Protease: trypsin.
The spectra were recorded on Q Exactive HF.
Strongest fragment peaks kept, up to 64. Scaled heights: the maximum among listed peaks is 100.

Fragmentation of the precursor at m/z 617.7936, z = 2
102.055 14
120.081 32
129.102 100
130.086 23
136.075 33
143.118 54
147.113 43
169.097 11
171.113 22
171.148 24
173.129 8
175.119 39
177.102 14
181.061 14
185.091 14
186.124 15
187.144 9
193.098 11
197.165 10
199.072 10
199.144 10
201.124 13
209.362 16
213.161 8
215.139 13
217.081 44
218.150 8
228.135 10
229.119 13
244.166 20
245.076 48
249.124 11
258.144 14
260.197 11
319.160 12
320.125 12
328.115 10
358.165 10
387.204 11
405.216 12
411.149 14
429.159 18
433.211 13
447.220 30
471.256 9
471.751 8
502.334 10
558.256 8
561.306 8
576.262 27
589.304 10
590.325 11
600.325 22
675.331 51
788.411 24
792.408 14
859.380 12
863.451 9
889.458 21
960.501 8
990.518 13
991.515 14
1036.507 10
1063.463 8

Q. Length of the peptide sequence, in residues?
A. 12 residues.

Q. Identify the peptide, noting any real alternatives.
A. DETTIVEGAGDK, probability 0.99

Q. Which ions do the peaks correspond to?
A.
147.113 y1
319.160 y3
447.220 y5
576.262 y6
675.331 y7
788.411 y8
889.458 y9
990.518 y10
245.076 b2
129.102 y1-H2O
130.086 y1-NH3
558.256 y6-H2O
328.115 b3-H2O
429.159 b4-H2O
217.081 a2
102.055 immonium E
991.515 y10 M+1

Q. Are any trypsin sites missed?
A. The peptide contains none.

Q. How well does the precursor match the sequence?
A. The calculated m/z equals 617.7935; accordingly, the error equals +0.1 ppm.

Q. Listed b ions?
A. b2.